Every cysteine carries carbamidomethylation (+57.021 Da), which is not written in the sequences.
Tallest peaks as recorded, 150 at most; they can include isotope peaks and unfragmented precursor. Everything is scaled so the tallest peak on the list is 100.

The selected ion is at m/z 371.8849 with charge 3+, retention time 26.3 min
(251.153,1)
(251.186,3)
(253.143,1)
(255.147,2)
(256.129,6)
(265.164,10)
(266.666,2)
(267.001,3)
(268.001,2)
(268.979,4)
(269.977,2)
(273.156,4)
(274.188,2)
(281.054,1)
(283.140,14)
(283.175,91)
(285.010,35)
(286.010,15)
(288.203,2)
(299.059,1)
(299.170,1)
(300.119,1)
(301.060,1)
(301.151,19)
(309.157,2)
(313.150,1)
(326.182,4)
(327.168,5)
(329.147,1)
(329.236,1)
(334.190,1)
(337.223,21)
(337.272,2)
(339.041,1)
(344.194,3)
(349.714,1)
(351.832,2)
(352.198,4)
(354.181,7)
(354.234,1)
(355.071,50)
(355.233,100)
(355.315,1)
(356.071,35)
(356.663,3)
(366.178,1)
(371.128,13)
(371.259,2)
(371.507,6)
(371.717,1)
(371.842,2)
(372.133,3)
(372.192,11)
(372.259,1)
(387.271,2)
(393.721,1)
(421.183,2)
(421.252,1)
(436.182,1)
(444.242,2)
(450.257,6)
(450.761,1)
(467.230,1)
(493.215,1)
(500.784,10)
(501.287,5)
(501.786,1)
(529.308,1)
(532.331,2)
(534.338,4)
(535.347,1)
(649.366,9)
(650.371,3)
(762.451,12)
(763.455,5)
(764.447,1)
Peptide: LTHIDFVRI
Conf.: 90%
Chemical formula: C52H84N14O13
Share of listed intensity explained: 11%
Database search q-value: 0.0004
Neutral mass: 1112.633 Da
Order taken from the database: R8-I9
Ion assignments: 762.451 y6, 500.784 y8 2+, 649.366 y5, 450.257 y7 2+, 763.455 y6 isotope, 501.287 y8 2+ isotope, 534.338 y4, 352.198 b3, 650.371 y5 isotope, 387.271 y3, 288.203 y2, 334.190 b3-H2O, 450.761 y7 2+ isotope, 501.786 y8 2+ 2nd isotope

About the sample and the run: The proteins had been digested by trypsin. Data were collected with HCD fragmentation on Orbitrap Exploris 480.